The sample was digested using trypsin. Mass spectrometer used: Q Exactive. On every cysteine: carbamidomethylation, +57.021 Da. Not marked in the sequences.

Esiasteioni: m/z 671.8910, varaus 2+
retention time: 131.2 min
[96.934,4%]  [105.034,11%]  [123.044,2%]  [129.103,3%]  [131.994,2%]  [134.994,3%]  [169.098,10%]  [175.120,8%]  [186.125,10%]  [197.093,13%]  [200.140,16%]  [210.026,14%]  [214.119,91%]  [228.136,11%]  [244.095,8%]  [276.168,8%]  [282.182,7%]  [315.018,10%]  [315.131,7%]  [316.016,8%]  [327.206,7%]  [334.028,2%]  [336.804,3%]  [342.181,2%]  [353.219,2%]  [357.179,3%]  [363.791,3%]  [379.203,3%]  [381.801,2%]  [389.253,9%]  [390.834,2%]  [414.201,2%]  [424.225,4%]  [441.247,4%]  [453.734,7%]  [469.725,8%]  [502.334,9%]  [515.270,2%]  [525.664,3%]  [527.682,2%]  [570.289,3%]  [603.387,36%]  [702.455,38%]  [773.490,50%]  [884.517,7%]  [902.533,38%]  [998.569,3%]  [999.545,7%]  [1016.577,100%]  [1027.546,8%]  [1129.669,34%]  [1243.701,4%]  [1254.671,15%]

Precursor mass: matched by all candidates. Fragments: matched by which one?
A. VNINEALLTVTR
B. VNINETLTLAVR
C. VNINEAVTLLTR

C fits best. Match counts for b and y ions: 12 for A, 11 for B and 15 for C.

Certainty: near certain
Peaks accounted for: y1 (175.120), y2 (276.168), y3 (389.253), y4 (502.334), y5 (603.387), y6 (702.455), y7 (773.490), y8 (902.533), y9 (1016.577), y10 (1129.669), y11 (1243.701), b2 (214.119), b3 (327.206), b4 (441.247), b5 (570.289), y8-18 (884.517), y9-18 (998.569), y9-17 (999.545), b2-17 (197.093), b4-17 (424.225), a2 (186.125), int. NI-28 (200.140), int. NI (228.136), int. NE (244.095), int. NEA (315.131), int. NIN (342.181), int. INE (357.179), int. NEAV (414.201)